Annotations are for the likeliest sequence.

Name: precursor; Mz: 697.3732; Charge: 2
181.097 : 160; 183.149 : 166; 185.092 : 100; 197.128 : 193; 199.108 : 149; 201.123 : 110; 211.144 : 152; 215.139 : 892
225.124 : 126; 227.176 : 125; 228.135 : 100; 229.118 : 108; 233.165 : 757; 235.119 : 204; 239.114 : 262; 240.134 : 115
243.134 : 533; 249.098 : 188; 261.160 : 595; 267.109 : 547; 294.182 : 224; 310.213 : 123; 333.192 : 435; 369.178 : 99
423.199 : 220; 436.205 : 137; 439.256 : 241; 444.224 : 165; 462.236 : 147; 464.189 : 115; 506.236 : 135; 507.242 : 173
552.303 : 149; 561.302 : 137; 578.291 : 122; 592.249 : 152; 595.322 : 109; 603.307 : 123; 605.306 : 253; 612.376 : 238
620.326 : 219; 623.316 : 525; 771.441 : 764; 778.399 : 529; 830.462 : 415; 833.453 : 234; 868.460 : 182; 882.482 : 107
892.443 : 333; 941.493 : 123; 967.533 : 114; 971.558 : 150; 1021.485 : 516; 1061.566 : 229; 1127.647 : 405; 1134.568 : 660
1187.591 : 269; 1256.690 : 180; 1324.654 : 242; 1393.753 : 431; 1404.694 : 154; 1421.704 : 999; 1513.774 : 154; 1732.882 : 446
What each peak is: 333.192: y2 +WK | 462.236: y3 +E | 561.302: y4 +V | 771.441: y6 +PI | 971.558: y8 +TV | 1127.647: y10 +GV | 1256.690: y11 +E | 267.109: b2 +HE | 423.199: b4 +GV | 623.316: b6 +TV | 833.453: b8 +PI | 1061.566: b10 +VE | 444.224: y3-H2O | 249.098: b2-H2O | 506.236: b5-H2O | 605.306: b6-H2O | 239.114: a2 | 595.322: a6 | 1393.753: prec | 310.213: VPI internal | 439.256: PIVE internal
Possible peptides:
1. HEGVTVPIVEWK (strong, 90%)
PTMs: none | Elemental formula: C65H100N16O18 | Theoretical neutral mass: 1392.7402 Da | Precursor error: -6.0 ppm | Share of listed intensity explained: 34% | Backbone bonds with an ion: 7 of 11 | Species: Saccharomyces cerevisiae | Order taken from the database: G3-V4, T5-V6, P7-I8, W11-K12

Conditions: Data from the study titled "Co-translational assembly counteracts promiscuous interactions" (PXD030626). Organism(s): Saccharomyces cerevisiae. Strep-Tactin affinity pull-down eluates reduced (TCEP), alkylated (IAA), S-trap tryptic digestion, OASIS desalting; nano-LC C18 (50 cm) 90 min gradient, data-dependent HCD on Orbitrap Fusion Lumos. Recorded for this sample: material: affinity pull-down eluate. Protease: trypsin. Recorded on Orbitrap Fusion Lumos. Multiply charged fragments may be listed at their singly charged m/z, since the data were charge-deconvoluted.